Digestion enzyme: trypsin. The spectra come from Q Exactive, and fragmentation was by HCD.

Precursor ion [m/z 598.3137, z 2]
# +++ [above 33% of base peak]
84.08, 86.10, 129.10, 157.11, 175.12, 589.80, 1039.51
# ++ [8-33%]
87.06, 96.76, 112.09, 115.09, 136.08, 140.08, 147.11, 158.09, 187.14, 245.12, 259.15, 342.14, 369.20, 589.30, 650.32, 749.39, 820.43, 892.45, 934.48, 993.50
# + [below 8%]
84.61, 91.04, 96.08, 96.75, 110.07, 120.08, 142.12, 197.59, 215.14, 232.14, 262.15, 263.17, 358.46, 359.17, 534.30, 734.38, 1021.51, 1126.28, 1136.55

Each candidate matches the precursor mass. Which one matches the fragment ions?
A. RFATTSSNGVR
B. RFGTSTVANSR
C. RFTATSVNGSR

B.

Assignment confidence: 99%
Labelled peaks: 175.12 (y1), 262.15 (y2), 734.38 (y7), 892.45 (y9), 1039.51 (y10), 650.32 (b6), 749.39 (b7), 820.43 (b8), 934.48 (b9), 1021.51 (b10), 157.11 (y1-H2O), 158.09 (y1-NH3), 245.12 (y2-NH3), 359.17 (y3-NH3), 589.30 (p-H2O++), 589.80 (p-NH3++), 87.06 (imm N), 112.09 (imm R-NH3), 120.08 (imm F)